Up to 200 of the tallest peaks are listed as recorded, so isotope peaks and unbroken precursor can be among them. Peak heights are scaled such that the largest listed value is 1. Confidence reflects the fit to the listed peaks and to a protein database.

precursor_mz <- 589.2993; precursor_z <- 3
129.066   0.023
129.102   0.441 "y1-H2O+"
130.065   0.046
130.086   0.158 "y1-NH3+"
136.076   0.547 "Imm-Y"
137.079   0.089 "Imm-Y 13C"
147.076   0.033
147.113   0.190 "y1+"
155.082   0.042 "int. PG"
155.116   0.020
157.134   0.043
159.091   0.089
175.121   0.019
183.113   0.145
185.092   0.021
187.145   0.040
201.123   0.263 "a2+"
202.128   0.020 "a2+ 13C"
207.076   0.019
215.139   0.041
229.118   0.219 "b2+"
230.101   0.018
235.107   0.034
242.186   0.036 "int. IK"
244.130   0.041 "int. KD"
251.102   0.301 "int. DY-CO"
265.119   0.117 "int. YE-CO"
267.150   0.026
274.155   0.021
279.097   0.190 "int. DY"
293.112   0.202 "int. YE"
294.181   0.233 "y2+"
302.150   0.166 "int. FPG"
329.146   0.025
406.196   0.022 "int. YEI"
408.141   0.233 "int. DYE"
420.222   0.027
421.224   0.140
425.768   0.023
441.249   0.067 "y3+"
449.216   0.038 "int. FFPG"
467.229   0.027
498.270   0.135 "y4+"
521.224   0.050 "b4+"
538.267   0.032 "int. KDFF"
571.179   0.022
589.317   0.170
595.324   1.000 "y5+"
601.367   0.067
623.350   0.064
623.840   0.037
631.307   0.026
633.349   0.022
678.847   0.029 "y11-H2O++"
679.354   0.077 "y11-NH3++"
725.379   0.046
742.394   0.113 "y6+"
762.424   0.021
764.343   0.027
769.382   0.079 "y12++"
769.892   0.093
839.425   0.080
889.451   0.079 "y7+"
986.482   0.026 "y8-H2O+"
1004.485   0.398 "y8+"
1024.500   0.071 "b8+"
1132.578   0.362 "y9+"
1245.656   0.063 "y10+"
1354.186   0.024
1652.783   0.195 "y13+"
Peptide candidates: {"IDYEIKDFFPGFFK": 0.99}
Modified residues: none
Share of listed intensity explained: 80%
Bond coverage: 12 of 13
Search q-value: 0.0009
Residues the ladder does not order: Y3-E4

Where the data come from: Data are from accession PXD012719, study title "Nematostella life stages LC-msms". Organism(s): Nematostella vectensis. Proteins were proteolysed with trypsin. Run on Q Exactive. Peaks come from MaxQuant's processed lists, in which most multiply charged fragments are given as 1+.